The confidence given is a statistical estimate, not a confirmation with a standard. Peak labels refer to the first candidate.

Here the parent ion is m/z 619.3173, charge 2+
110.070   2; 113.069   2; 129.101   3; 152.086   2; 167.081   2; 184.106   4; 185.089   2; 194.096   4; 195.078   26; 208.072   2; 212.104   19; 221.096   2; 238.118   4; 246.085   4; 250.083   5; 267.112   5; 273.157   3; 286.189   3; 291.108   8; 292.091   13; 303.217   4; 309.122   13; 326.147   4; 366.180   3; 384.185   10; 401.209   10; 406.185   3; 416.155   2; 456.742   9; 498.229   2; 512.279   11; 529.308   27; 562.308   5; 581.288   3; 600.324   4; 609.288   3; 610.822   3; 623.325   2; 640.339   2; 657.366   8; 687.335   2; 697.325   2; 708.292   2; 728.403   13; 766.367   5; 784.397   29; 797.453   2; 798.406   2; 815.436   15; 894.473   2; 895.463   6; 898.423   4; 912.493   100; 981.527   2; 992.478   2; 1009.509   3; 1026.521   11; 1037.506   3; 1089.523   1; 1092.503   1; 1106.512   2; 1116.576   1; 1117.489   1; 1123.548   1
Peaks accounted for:
- 303.217: y2
- 529.308: y4
- 657.366: y5
- 728.403: y6
- 815.436: y7
- 912.493: y8
- 456.742: y8^2
- 1026.521: y9
- 212.104: b2
- 326.147: b3
- 129.101: y1-18
- 286.189: y2-17
- 512.279: y4-17
- 640.339: y5-17
- 798.406: y7-17
- 894.473: y8-18
- 895.463: y8-17
- 1009.509: y9-17
- 194.096: b2-18
- 195.078: b2-17
- 309.122: b3-17
- 184.106: a2
- 384.185: internal PSAQ
Proposed peptide: NPNPSAQPERK
Confidence: confident, 99%
Modifications: none
Formula: C51H84N18O18
Monoisotopic mass: 1236.6211 Da
Precursor mass error: -0.8 ppm
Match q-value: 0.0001
Observed mass: 1236.620 Da
Order not shown by the fragments: N1-P2, P8-E9, R10-K11

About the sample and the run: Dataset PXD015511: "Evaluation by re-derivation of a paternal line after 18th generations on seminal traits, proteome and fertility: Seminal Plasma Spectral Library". Sample organism: Oryctolagus cuniculus. Recorded for this sample: strain: paternal line R; material: seminal plasma; extract: 1D SDS-PAGE gel slices, in-gel trypsin digest. The enzyme used for digestion was trypsin. Instrument | TripleTOF 5600.